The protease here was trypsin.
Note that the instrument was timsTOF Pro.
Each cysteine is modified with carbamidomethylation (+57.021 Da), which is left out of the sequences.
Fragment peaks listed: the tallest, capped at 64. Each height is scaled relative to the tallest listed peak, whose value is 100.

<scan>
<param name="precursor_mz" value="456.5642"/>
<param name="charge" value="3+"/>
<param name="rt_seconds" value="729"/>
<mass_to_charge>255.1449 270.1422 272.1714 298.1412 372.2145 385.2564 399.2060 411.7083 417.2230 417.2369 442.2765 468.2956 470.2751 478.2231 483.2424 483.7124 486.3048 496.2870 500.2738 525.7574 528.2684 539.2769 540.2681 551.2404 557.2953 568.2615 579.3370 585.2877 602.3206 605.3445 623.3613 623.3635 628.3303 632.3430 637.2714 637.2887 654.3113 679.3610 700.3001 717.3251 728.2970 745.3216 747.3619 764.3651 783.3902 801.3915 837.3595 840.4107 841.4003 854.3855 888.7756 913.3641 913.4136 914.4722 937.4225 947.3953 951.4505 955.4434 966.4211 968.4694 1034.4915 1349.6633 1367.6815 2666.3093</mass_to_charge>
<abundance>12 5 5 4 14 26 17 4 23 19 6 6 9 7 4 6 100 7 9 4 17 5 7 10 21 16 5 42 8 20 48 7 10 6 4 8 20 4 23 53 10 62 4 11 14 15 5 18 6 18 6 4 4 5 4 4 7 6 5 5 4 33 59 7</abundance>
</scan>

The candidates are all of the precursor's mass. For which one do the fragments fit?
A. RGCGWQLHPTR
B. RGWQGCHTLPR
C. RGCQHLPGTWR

The answer is RGWQGCHTLPR, option B. Ion matches (b and y): 2 for A, 10 for B and 0 for C.

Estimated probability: 99%
Explained peaks: 255.1449 [y2-NH3], 272.1714 [y2], 372.2145 [a3], 385.2564 [y3], 411.7083 [y7-H2O++], 468.2956 [y4-H2O], 486.3048 [y4], 500.2738 [a4], 528.2684 [b4], 557.2953 [a5], 568.2615 [b5-NH3], 585.2877 [b5], 605.3445 [y5-H2O], 623.3613 [y5], 717.3251 [a6], 728.2970 [b6-NH3], 745.3216 [b6], 783.3902 [y6], 840.4107 [y7], 951.4505 [y8-NH3], 968.4694 [y8], 1367.6815 [p]